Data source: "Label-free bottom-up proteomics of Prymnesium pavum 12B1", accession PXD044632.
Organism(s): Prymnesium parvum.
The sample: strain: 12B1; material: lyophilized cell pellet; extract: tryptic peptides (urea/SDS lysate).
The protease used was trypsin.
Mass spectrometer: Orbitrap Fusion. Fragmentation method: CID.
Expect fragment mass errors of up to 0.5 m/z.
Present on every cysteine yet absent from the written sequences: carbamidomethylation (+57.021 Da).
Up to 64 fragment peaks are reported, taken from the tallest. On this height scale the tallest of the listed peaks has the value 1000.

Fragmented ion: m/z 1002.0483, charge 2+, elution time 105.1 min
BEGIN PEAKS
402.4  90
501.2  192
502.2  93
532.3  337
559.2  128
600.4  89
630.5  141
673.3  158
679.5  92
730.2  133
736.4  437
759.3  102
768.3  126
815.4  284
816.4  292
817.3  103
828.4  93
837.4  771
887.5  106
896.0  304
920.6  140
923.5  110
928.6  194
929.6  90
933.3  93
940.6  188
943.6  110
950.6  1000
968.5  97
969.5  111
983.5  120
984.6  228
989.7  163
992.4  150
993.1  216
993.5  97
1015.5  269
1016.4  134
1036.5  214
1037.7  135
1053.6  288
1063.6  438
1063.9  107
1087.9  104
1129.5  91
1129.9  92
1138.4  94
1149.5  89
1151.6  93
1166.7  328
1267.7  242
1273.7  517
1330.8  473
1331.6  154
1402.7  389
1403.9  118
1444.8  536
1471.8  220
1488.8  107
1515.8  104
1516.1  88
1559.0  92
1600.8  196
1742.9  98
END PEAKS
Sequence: VIQM[Oxidation]ANGPIILTGFSALNK
Certainty: very high, 99%
Next best: none in contention
PTMs: oxidation on M4; Elemental formula: C90H151N23O26S; Theoretical neutral mass: 2002.0921 Da; Cleavages seen: 13 of 18; From protein: Acetyl-CoA carboxylase (AB1Y20_014521, A0AB34IBJ9); Precursor neutral mass: 2002.082 Da
Annotation:
mz,ion
532.3,y5
559.2,b5
673.3,b6
679.5,y6
730.2,b7
736.4,y7
837.4,y8
896.0,y17++
923.5,b9-NH3
940.6,b9
950.6,y9
993.1,precursor-H2O++
1036.5,b10-NH3
1053.6,b10
1063.6,y10
1166.7,b11
1267.7,b12
1273.7,y12
1330.8,y13
1331.6,y13 13C
1444.8,y14
1471.8,b14
1515.8,y15
1559.0,b15
1742.9,b17